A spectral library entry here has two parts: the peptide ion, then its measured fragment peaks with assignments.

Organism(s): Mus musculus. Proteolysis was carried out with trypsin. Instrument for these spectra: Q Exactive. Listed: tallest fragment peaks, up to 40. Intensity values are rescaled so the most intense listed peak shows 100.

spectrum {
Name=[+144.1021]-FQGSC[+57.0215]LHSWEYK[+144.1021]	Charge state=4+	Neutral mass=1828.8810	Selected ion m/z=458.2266
#mz,Rel. Int. (%),Ion
837.406,13.79,b6
795.376,9.89,
746.388,11.94,
724.322,14.67,b5
573.337,11.29,
565.311,14.64,y3-H2O
564.290,7.90,b4
551.305,13.85,
546.280,8.03,b4-H2O
531.252,9.28,b8++
522.247,12.40,b8-H2O++
487.736,9.20,b7++
485.321,30.44,
477.258,12.00,b3
473.738,9.96,
473.248,10.72,
460.254,24.15,
454.279,55.71,y2
416.226,8.92,
414.284,22.97,
404.299,10.64,
373.221,7.79,
309.204,12.85,
301.199,21.86,
292.178,11.45,b1
291.654,8.15,
291.215,100.00,y1
251.150,9.69,LH internal
246.127,18.76,
225.098,13.15,HS internal
175.119,11.54,
163.119,26.78,
159.092,8.98,imm. W
145.108,15.82,whole tag
136.076,66.26,imm. Y
133.043,14.49,imm. C(cam)
130.065,30.37,
120.081,15.98,imm. F
110.071,53.37,imm. H
102.055,8.10,imm. E
}
Assignment confidence: 0.99

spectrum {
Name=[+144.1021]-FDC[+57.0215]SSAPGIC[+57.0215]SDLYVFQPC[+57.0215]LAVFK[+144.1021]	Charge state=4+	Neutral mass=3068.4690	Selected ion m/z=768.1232
#mz,Rel. Int. (%),Ion
1079.496,14.67,b9
978.557,70.21,y7
966.411,30.18,b8
906.403,11.54,
881.505,12.76,y6
812.338,73.83,b6
794.327,64.26,b6-H2O
741.300,35.28,b5
723.289,49.98,b5-H2O
721.474,25.15,y5
705.279,15.97,
654.268,17.97,b4
646.402,10.63,
630.256,37.30,PGIC[+57.0215]SD internal
612.245,10.48,
608.390,48.85,y4
567.236,16.72,b3
537.352,47.68,y3
489.782,11.15,y7++
476.181,11.18,IC[+57.0215]SD internal
442.212,27.25,PC[+57.0215]LA internal
438.283,100.00,y2
428.196,10.66,PGIC[+57.0215] internal
407.205,23.11,b2
371.175,24.45,PC[+57.0215]L internal
369.122,10.78,
363.097,33.20,DC[+57.0215]S internal
362.252,12.90,
345.086,10.75,DC[+57.0215]S-H2O internal
291.215,62.55,y1
276.134,19.27,FQ internal
258.091,37.52,PC[+57.0215] internal
240.171,12.95,
235.144,13.21,
230.096,16.25,PC[+57.0215]-CO internal
155.082,16.93,PG internal
145.109,12.36,whole tag
136.076,35.03,imm. Y
133.043,15.89,imm. C(cam)
120.081,54.20,imm. F
}
Assignment confidence: 0.99

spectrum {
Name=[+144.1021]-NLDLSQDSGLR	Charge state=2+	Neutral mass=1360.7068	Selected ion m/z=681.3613
#mz,Rel. Int. (%),Ion
1231.587,4.94,
1229.584,6.86,
1228.582,5.39,
1217.612,83.06,
1200.588,15.25,
1199.602,5.58,
1103.569,31.98,y10
990.485,35.55,y9
930.466,8.50,b7
875.458,70.75,y8
857.447,4.39,y8-H2O
762.374,31.47,y7
687.380,6.38,b5
675.342,8.41,y6
672.851,4.74,parent-NH3++
669.369,6.10,b5-H2O
658.316,3.86,y6-NH3
617.337,3.98,
600.348,15.43,b4
547.284,8.91,y5
530.256,5.12,y5-NH3
487.263,72.17,b3
470.237,5.70,b3-NH3
432.256,100.00,y4
415.229,7.12,y4-NH3
414.246,3.76,y4-H2O
372.236,13.35,b2
345.224,5.49,y3
344.242,5.86,a2
343.161,4.36,
331.124,4.97,SQD internal
328.198,4.38,y3-NH3
291.215,9.05,
271.176,6.22,y2-NH3
259.152,45.87,b1
231.157,10.14,a1
175.119,37.40,y1
162.135,5.37,
158.092,8.67,y1-NH3
145.108,22.68,whole tag
}
Assignment confidence: 0.99

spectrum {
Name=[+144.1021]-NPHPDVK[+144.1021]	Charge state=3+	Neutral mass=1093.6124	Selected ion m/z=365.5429
#mz,Rel. Int. (%),Ion
809.377,12.99,
807.452,13.04,
694.368,16.61,
602.363,5.84,y4
587.326,16.85,
566.272,19.10,
548.261,5.31,
505.310,19.56,y3
477.243,9.94,
476.280,13.33,
476.241,5.58,b3-NH3
474.241,7.39,
465.269,5.53,a3
427.242,18.87,
419.738,15.45,
412.233,6.58,
406.242,6.70,
402.246,5.69,
390.283,46.74,y2
348.236,6.28,
315.178,6.44,
301.199,27.54,
291.215,100.00,y1
273.167,8.15,
259.680,5.87,
259.152,18.39,b1
246.193,7.52,
233.138,24.57,
228.182,11.73,
213.087,12.69,
207.124,16.75,
195.158,8.87,
185.092,9.11,
175.119,25.11,
163.119,13.00,
158.092,9.24,
145.108,38.24,whole tag
129.102,6.03,
110.071,38.83,imm. H
101.088,6.78,
}
Assignment confidence: 0.99

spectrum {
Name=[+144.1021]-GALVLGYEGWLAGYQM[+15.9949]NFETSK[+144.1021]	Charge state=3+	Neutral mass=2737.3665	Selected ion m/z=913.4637
#mz,Rel. Int. (%),Ion
1359.744,11.02,
1162.639,11.99,
1063.518,11.51,
1004.553,46.46,b9
952.486,22.49,y7-CH4SO
947.534,23.79,b8
903.994,18.81,
869.447,15.43,y6
818.491,24.00,b7
790.497,15.04,a7
755.407,15.99,y5
685.404,9.94,
655.425,55.66,b6
640.381,9.75,
614.364,11.44,
608.339,23.96,y4
598.404,56.79,b5
590.326,11.22,y4-H2O
527.293,10.72,
501.279,12.74,
485.321,91.11,b4
479.295,44.92,y3
457.326,14.53,a4
386.252,76.32,b3
378.247,34.81,y2
373.117,10.82,
358.256,23.36,a3
354.177,12.65,
291.214,30.49,y1
283.140,14.66,
273.168,18.87,b2
244.108,11.71,GW internal
193.097,15.81,
175.119,19.57,
159.092,100.00,imm. W
145.109,12.57,whole tag
136.076,63.48,imm. Y
132.081,10.39,
130.065,21.01,
120.081,21.44,imm. F
}
Assignment confidence: 0.99

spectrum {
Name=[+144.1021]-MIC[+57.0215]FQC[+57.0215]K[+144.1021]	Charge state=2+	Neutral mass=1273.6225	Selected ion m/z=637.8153
#mz,Rel. Int. (%),Ion
1130.528,48.32,
999.488,29.37,y6
915.528,14.52,
886.404,50.77,y5
869.378,10.50,y5-NH3
726.374,35.74,y4
696.334,6.89,b4
618.359,34.30,
582.374,12.69,
579.305,20.98,y3
562.278,38.90,y3-NH3
561.295,12.77,y3-H2O
549.265,16.98,b3
521.269,13.85,a3
490.279,9.01,
485.321,16.52,
458.256,22.50,
451.246,78.71,y2
436.165,10.99,C[+57.0215]FQ internal
421.737,6.89,
405.162,9.63,
404.299,11.65,
389.234,20.75,b2
388.269,15.35,
359.242,6.77,
291.215,100.00,y1
280.112,13.07,
276.150,57.23,b1
274.122,8.33,IC[+57.0215] internal
248.155,27.96,a1
246.157,20.94,
228.182,12.45,
218.162,9.40,
175.119,16.61,
163.118,7.46,
145.108,90.99,whole tag
136.076,10.77,
133.043,8.52,imm. C(cam)
120.081,13.14,imm. F
110.071,22.43,
}
Assignment confidence: 0.99